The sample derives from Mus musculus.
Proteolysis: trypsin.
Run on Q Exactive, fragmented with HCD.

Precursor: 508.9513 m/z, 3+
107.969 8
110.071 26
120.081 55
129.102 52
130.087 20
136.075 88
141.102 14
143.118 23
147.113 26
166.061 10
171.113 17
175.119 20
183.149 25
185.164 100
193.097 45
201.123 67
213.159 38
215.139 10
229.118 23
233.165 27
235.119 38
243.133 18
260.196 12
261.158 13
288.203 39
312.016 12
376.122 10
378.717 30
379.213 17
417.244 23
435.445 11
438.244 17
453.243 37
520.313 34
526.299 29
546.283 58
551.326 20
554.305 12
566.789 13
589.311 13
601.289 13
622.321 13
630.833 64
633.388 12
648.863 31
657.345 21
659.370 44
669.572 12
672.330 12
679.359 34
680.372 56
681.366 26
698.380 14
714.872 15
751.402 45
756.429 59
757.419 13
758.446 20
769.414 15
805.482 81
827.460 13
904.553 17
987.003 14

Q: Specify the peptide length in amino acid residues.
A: It contains 13 residues.

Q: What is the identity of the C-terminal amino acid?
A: R, that is, arginine.

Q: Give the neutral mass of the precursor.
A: Take the m/z, subtract 1.00728, multiply what remains by 3, and you get 1523.832 Da.

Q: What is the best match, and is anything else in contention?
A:
1) EVARLEAPLEELR | secure, 99%

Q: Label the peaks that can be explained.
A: 175.119 y1, 288.203 y2, 417.244 y3, 546.283 y4, 659.370 y5, 756.429 y6, 378.717 y6(2+), 827.460 y7, 648.863 y11(2+), 229.118 b2, 698.380 b6, 769.414 b7, 526.299 y9-H2O(2+), 438.244 b4-H2O, 551.326 b5-H2O, 680.372 b6-H2O, 681.366 b6-NH3, 751.402 b7-H2O, 201.123 a2

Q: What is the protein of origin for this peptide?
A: 26S proteasome non-ATPase regulatory subunit 5 (Psmd5, Q8BJY1), residues 11 to 23.

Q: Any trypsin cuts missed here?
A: Uncut after R4; total 1.

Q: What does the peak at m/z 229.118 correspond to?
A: Assignment for m/z 229.118: b2, i.e. the first 2 residues (EV), charge 1+.